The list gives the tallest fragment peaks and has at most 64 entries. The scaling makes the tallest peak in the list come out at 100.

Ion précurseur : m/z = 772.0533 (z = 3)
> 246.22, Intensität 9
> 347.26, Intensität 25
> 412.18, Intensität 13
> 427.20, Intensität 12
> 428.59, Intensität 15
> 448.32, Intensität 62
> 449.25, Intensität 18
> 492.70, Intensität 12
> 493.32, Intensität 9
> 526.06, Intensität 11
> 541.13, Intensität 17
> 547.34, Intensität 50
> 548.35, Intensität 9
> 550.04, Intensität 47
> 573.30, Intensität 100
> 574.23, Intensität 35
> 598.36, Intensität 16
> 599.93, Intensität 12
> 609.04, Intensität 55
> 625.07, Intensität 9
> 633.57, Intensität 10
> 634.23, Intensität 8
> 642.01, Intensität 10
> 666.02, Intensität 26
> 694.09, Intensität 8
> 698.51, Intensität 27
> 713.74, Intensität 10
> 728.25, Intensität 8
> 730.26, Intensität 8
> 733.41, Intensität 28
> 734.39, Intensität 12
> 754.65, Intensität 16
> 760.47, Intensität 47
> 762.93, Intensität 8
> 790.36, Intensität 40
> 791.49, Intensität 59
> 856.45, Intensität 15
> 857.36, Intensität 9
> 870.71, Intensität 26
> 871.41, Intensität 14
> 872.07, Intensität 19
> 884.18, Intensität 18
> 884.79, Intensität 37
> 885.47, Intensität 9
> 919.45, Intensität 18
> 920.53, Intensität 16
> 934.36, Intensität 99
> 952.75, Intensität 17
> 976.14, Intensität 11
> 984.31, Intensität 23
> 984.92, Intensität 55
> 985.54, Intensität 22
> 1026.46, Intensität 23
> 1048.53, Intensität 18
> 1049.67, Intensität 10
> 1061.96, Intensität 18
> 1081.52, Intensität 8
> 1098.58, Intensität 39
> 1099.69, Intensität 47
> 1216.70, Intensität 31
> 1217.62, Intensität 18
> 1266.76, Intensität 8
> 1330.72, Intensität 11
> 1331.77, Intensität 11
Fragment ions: 246.22: y2 +AR | 347.26: y3 +T | 448.32: y4 +T | 547.34: y5 +V | 733.41: y6 +W | 790.36: y7 +G | 919.45: y8 +E | 1048.53: y9 +E | 1216.70: y11 +PA | 609.04: y11++ | 1330.72: y12 +N | 666.02: y12++ | 730.26: y13++ +Q | 871.41: y15++ +PW | 573.30: b4 | 856.45: b6 +PW | 1098.58: b8 +QN | 550.04: b8++ | 598.36: b9++ +P | 1266.76: b10 +A | 634.23: b10++ | 698.51: b11++ +E | 762.93: b12++ +E | 791.49: b13++ +G | 884.79: b14++ +W | 934.36: b15++ +V | 984.92: b16++ +T | 599.93: y11-H2O++ | 427.20: b3-H2O | 1081.52: b8-NH3 | 625.07: b10-H2O++ | 449.25: y4 13C | 548.35: y5 13C | 574.23: b4 13C | 734.39: y6 13C | 857.36: b6 13C | 1049.67: y9 13C | 1217.62: y11 13C | 1331.77: y12 13C
Proposed peptide: [TMT6plex]-GGTQPWQNPAEEGWVTTAR
Confidence: 99%
Explained intensity: 71% | Bond coverage: 13 of 18 | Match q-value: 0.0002 | Taxon: Paratrimastix pyriformis | Observed mass: 2313.138 Da | Residues the ladder does not order: G1-Q4, P5-W6, A18-R19

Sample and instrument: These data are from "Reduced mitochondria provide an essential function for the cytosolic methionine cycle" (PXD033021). The sample material stems from Paratrimastix pyriformis. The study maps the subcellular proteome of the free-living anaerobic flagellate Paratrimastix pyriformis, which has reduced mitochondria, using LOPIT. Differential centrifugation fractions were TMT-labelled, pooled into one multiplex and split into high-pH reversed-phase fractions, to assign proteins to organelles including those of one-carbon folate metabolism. Proteins were proteolysed with trypsin. Instrument and fragmentation method: Orbitrap Fusion, CID. Fragment masses are of low resolution, good to about 0.5 m/z.